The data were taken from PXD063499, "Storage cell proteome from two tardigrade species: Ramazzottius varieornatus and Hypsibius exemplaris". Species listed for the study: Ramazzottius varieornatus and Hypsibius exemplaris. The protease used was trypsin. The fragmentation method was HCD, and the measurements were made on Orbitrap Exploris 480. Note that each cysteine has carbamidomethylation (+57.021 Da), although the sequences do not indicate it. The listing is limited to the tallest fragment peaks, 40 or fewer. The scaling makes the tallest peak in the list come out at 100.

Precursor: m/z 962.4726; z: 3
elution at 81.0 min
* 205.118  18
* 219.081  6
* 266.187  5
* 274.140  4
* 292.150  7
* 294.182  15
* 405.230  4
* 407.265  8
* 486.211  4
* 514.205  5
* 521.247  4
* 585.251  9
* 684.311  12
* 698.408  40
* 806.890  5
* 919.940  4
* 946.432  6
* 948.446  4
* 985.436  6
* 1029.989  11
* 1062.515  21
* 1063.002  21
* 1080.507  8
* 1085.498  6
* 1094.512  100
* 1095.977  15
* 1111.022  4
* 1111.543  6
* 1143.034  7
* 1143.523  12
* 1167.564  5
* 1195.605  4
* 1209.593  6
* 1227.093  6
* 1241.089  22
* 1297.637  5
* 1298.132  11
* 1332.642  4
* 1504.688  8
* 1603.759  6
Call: GAM[Oxidation]THAVTAEGTVVDRPEGYEPPVLSSV
Confidence in the match: 0.99
Calculated monoisotopic mass: 2884.3913 Da; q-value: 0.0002; Observed mass: 2884.396 Da
Peak identities: y2 = 205.118 | y3 = 292.150 | y4 = 405.230 | y7 = 698.408 | b5 = 514.205 | b6 = 585.251 | b7 = 684.311 | b10 = 985.436 | b12 = 1143.523 | b16++ = 806.890 | b18++ = 919.940 | b19++ = 948.446 | b20++ = 1029.989 | b21++ = 1094.512 | b22++ = 1143.034 | b24++ = 1241.089 | b25++ = 1297.637 | y3-H2O = 274.140 | b6-CH4SO = 521.247 | b21-H2O++ = 1085.498 | b26-NH3++ = 1332.642 | a5 = 486.211 | AM[Oxidation] internal = 219.081 | PPV internal = 294.182 | PPVL internal = 407.265 | b25++ iso1 = 1298.132